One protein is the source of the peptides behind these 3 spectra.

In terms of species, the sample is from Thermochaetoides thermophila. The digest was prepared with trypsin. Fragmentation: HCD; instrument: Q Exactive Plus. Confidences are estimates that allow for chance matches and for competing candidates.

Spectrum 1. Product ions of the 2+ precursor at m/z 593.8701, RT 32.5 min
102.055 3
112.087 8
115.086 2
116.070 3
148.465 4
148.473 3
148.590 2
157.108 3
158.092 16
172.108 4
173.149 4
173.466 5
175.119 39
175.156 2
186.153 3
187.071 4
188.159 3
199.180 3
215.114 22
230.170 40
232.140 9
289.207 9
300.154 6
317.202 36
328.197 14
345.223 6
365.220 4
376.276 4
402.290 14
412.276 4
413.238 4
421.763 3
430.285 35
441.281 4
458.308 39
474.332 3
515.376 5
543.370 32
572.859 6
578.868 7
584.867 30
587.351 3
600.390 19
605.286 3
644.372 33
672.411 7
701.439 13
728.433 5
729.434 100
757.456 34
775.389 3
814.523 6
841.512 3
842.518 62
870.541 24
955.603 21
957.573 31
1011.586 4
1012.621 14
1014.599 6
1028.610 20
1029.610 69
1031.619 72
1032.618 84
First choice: [TMT6plex]-SIIGELLGR
Certainty: high
Competing matches: none
Fragment annotation: 175.119 is y1, 232.140 is y2, 345.223 is y3, 458.308 is y4, 587.351 is y5, 644.372 is y6, 757.456 is y7, 870.541 is y8, 317.202 is b1, 430.285 is b2, 543.370 is b3, 600.390 is b4, 729.434 is b5, 842.518 is b6, 955.603 is b7, 1012.621 is b8, 157.108 is y1-H2O, 158.092 is y1-NH3, 215.114 is y2-NH3, 328.197 is y3-NH3, 441.281 is y4-NH3, 412.276 is b2-H2O, 289.207 is a1, 402.290 is a2, 515.376 is a3, 701.439 is a5, 814.523 is a6, 584.867 is precursor-H2O++, 187.071 is GE internal, 300.154 is IGE internal, 413.238 is IIGE internal, 102.055 is imm E, 112.087 is imm R-NH3, 230.170 is tag ion

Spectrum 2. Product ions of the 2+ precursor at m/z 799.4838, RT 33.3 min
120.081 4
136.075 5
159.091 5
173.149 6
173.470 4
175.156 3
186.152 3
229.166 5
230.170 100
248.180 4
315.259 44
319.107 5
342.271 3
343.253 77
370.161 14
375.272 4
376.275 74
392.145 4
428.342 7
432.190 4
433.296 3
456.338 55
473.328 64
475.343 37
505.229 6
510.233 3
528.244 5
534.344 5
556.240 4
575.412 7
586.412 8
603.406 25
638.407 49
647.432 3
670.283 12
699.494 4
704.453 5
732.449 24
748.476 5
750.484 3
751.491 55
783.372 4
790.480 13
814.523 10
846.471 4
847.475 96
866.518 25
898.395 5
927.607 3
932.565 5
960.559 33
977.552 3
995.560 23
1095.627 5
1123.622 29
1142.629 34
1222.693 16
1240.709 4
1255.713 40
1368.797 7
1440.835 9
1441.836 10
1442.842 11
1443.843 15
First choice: [TMT6plex]-ILFEDIYVK[TMT6plex]
Certainty: high
Competing matches: none
Fragment annotation: 376.275 is y1, 475.343 is y2, 638.407 is y3, 751.491 is y4, 866.518 is y5, 995.560 is y6, 1142.629 is y7, 1255.713 is y8, 343.253 is b1, 456.338 is b2, 603.406 is b3, 732.449 is b4, 847.475 is b5, 960.559 is b6, 1123.622 is b7, 1222.693 is b8, 977.552 is y6-H2O, 315.259 is a1, 428.342 is a2, 575.412 is a3, 704.453 is a4, 932.565 is a6, 1095.627 is a7, 790.480 is precursor-H2O++, 392.145 is FED internal, 505.229 is LFED internal, 120.081 is imm F, 136.075 is imm Y, 230.170 is tag ion

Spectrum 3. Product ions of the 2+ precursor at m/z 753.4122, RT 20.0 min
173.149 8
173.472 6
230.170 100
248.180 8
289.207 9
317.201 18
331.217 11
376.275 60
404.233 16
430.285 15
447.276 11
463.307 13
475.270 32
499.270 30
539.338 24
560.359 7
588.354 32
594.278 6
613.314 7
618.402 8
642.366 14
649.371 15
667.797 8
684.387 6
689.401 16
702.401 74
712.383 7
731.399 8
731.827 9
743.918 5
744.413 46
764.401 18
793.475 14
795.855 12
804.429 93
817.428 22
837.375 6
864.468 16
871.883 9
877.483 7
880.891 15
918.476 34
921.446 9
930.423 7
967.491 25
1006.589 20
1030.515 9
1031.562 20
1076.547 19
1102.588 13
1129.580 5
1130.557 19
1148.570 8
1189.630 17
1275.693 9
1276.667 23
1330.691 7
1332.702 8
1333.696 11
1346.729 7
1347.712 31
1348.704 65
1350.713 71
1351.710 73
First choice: [TMT6plex]-SSALTDYYK[TMT6plex]
Certainty: high
Competing matches: none
Fragment annotation: 376.275 is y1, 539.338 is y2, 702.401 is y3, 817.428 is y4, 918.476 is y5, 1031.562 is y6, 1102.588 is y7, 1189.630 is y8, 317.201 is b1, 404.233 is b2, 475.270 is b3, 588.354 is b4, 689.401 is b5, 804.429 is b6, 967.491 is b7, 1130.557 is b8, 684.387 is y3-H2O, 289.207 is a1, 447.276 is a3, 560.359 is a4, 744.413 is precursor-H2O++, 230.170 is tag ion

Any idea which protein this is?
Pyruvate dehydrogenase E1 component subunit alpha, mitochondrial (CTHT_0069820, G0SHF3, Chaetomium thermophilum).

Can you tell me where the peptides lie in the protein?
SIIGELLGR (152-160), SSALTDYYK (255-263), ILFEDIYVK (384-392).

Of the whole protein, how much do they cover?
27 of 411 residues (7%).